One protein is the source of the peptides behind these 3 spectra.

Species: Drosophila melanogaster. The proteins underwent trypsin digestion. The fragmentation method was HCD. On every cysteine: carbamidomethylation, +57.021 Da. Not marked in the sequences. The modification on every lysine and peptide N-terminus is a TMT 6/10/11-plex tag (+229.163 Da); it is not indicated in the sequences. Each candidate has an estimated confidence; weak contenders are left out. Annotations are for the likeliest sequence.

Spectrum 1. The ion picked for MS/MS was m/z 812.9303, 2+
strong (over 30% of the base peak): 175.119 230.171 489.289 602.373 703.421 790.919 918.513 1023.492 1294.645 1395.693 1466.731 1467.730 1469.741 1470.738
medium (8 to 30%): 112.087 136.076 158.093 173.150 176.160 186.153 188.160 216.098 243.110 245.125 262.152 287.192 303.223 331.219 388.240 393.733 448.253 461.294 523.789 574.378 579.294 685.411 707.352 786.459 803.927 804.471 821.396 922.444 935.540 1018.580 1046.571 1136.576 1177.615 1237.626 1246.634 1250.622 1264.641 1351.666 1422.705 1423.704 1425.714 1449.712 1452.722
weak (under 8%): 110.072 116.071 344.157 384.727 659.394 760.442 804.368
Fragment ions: [(112.087, "imm R-NH3"), (158.093, "y1-NH3"), (175.119, "y1"), (216.098, "TN internal"), (230.171, "whole tag"), (243.110, "NQ internal"), (245.125, "y2-NH3"), (262.152, "y2"), (303.223, "a1"), (331.219, "b1"), (344.157, "TNQ internal"), (388.240, "b2"), (448.253, "y4"), (461.294, "a3"), (489.289, "b3"), (574.378, "a4"), (579.294, "y5"), (602.373, "b4"), (685.411, "b5-H2O"), (703.421, "b5"), (707.352, "y6"), (786.459, "b6-H2O"), (803.927, "precursor-H2O²⁺"), (804.368, "y7-NH3"), (804.471, "b6"), (821.396, "y7"), (918.513, "b7"), (922.444, "y8"), (1018.580, "a8"), (1023.492, "y9"), (1046.571, "b8"), (1136.576, "y10"), (1177.615, "b9"), (1237.626, "y11"), (1246.634, "b10-H2O"), (1264.641, "b10"), (1294.645, "y12")]
Candidate sequences:
- TGTLTTNQMSVSR	firm

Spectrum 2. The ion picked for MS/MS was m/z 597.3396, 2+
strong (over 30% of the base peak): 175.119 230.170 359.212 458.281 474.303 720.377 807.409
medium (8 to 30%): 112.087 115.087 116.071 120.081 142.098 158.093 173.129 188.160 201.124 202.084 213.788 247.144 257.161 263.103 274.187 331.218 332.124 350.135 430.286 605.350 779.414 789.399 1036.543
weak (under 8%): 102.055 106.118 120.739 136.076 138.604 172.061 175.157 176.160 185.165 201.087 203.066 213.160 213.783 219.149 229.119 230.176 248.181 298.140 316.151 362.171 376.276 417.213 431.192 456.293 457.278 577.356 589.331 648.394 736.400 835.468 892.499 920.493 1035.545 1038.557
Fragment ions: [(102.055, "imm E"), (112.087, "imm R-NH3"), (120.081, "imm F"), (158.093, "y1-NH3"), (173.129, "SI-CO internal"), (175.119, "y1"), (185.165, "IV-CO internal"), (201.124, "SI internal"), (203.066, "DS internal"), (213.160, "IV internal"), (219.149, "VF-CO internal"), (230.170, "whole tag"), (247.144, "VF internal"), (257.161, "y2-NH3"), (263.103, "FD internal"), (274.187, "y2"), (298.140, "DSI-H2O internal"), (316.151, "DSI internal"), (331.218, "a1"), (332.124, "FDS-H2O internal"), (350.135, "FDS internal"), (359.212, "b1"), (362.171, "VFD internal"), (430.286, "a2"), (456.293, "y4-H2O"), (457.278, "y4-NH3"), (458.281, "b2"), (474.303, "y4"), (577.356, "a3"), (589.331, "y5"), (605.350, "b3"), (720.377, "b4"), (736.400, "y6"), (779.414, "a5"), (789.399, "b5-H2O"), (807.409, "b5"), (835.468, "y7"), (892.499, "a6"), (920.493, "b6")]
Candidate sequences:
- EVFDSIVR	firm

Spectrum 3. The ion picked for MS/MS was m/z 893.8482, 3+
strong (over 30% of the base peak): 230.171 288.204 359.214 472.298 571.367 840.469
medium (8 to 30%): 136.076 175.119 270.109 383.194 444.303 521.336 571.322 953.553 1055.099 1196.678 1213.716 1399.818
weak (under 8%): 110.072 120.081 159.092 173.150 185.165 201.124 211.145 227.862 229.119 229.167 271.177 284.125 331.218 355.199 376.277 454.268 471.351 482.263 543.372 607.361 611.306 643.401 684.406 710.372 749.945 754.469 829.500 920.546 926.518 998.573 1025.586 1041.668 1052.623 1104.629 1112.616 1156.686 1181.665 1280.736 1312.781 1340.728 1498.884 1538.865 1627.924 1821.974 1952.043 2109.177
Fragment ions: [(175.119, "y1"), (201.124, "DL-CO internal"), (211.145, "IP internal"), (229.119, "DL internal"), (230.171, "whole tag"), (270.109, "PGD internal"), (271.177, "y2-NH3"), (284.125, "PAD internal"), (288.204, "y2"), (331.218, "a1"), (359.214, "b1"), (383.194, "PGDL internal"), (444.303, "a2"), (471.351, "KI internal"), (472.298, "b2"), (482.263, "PGDLV internal"), (521.336, "y7²⁺"), (543.372, "a3"), (571.322, "y5"), (571.367, "b3"), (607.361, "y9²⁺"), (611.306, "PGDLVE internal"), (643.401, "GDKI internal"), (684.406, "y6"), (749.945, "y12²⁺"), (840.469, "b6"), (920.546, "y15²⁺"), (953.553, "b7"), (998.573, "b15²⁺"), (1041.668, "y7"), (1052.623, "b8"), (1104.629, "y19²⁺"), (1156.686, "y8"), (1181.665, "b9"), (1196.678, "b19²⁺"), (1213.716, "y9"), (1280.736, "b10"), (1312.781, "y10"), (1399.818, "y11"), (1498.884, "y12"), (1627.924, "y13"), (2109.177, "y18")]
Candidate sequences:
- EIVPGDLVEVSVGDKIPADIR	firm

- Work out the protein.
  Calcium-transporting ATPase sarcoplasmic/endoplasmic reticulum type (SERCA, P22700).

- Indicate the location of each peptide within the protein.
  EIVPGDLVEVSVGDKIPADIR (144-164), TGTLTTNQMSVSR (353-365), EVFDSIVR (606-613).

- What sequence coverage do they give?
  Residue count: 42 covered of 1020 total (4%).